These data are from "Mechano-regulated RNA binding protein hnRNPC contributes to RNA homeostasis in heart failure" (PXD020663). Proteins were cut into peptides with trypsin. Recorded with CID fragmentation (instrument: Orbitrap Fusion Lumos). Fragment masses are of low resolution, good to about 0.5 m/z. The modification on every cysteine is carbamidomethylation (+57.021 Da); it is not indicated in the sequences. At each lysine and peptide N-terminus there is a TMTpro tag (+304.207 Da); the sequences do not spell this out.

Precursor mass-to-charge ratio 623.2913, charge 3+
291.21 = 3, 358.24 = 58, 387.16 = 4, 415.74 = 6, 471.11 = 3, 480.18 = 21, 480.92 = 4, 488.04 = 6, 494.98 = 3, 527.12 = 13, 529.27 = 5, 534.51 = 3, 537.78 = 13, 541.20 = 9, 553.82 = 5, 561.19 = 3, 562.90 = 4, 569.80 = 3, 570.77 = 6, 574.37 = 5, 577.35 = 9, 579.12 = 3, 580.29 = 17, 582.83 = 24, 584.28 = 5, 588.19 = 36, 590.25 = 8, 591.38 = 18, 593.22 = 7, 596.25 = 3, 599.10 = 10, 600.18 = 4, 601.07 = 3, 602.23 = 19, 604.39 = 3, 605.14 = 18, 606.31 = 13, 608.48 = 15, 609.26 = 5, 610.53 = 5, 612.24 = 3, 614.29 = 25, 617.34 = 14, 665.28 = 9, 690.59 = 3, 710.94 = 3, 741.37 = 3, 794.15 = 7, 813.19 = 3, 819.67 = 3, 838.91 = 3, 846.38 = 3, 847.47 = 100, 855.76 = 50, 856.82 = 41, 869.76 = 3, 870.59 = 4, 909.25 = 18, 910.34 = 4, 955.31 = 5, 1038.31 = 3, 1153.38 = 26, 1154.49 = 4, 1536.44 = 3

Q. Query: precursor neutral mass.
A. 1866.852 Da. Working: subtract the proton mass 1.00728 from the m/z, then multiply by 3.

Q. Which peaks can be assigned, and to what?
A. b13^2+ (847.47) | y6^2+ (358.24) | b8 (1153.38) | y8^2+ (480.18) | y10^2+ (602.23) | b6 (909.25) | precursor-H2O^3+ (617.34) | y9^2+ (537.78) | b4 (665.28) | b8^2+ (577.35) | b5 (794.15) | y7^2+ (415.74) | y4 (488.04) | b6 isotope (910.34) | y3 (387.16) | b8 isotope (1154.49) | b7 (1038.31) | b11^2+ (741.37)

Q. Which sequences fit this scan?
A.
#1 GSSEEDEDARTPDR: 99%

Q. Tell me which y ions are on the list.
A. y3, y4, y6, y7, y8, y9 and y10.

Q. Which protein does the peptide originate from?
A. LEM domain-containing protein 2 (LEMD2, Q8NC56), residues 137 to 150.

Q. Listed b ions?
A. b4, b5, b6, b7, b8, b11 and b13.